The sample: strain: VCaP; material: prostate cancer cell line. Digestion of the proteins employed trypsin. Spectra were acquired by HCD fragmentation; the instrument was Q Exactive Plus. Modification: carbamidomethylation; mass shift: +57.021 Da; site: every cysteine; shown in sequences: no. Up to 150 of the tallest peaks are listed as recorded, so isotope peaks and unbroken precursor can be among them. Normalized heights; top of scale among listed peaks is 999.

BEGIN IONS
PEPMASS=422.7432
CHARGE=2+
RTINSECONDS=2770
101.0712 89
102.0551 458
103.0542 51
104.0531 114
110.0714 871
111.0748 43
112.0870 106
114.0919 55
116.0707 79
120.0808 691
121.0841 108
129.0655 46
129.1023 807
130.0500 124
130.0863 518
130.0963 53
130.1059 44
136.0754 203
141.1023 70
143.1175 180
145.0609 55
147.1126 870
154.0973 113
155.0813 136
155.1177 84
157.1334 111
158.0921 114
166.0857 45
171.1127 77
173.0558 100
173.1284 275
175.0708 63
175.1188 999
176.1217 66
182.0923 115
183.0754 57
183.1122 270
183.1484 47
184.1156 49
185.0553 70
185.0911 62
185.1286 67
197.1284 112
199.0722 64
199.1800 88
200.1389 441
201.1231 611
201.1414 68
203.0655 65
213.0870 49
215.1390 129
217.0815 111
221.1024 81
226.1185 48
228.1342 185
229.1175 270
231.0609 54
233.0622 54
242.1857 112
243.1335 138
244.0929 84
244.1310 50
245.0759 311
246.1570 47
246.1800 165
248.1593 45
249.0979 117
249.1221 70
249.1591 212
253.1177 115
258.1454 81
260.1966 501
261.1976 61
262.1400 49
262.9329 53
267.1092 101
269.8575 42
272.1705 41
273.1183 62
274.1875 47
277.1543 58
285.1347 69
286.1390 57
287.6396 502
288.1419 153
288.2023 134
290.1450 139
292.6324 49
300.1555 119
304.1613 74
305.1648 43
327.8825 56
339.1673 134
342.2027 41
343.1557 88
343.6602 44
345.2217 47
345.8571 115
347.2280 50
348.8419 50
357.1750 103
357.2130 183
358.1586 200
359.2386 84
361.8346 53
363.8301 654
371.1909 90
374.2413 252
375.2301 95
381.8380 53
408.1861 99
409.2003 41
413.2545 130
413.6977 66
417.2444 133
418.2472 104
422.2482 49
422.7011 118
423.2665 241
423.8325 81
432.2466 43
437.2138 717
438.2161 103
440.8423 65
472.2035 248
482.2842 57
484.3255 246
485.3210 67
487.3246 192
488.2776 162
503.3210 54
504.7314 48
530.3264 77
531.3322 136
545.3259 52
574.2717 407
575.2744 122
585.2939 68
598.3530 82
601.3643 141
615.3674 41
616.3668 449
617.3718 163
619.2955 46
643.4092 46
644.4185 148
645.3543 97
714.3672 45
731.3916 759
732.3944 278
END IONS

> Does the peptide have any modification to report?
No reportable modification.

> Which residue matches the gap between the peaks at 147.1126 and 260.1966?
Difference 113.0840, in line with leucine or isoleucine (L/I) (residue mass 113.0841).

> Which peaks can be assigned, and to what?
y1 +K at 147.1126, y2 +L at 260.1966, y3 +N at 374.2413, y4 +L at 487.3246, y5 +E at 616.3668, y6 +D at 731.3916, b2 +ID at 229.1175, b3 +E at 358.1586, b5 +LN at 585.2939, y1-18 at 129.1023, y1-17 at 130.0863, y2-18 at 242.1857, y3-17 at 357.2130, y5-18 at 598.3530, y6-17 at 714.3672, a2 at 201.1231, int. ELN-18 at 339.1673, int. ELN at 357.1750, int. DELN at 472.2035, imm(E) at 102.0551, y2 13C at 261.1976, y5 13C at 617.3718, y6 13C at 732.3944

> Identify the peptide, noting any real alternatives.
{"IDELNLK": "very strong"}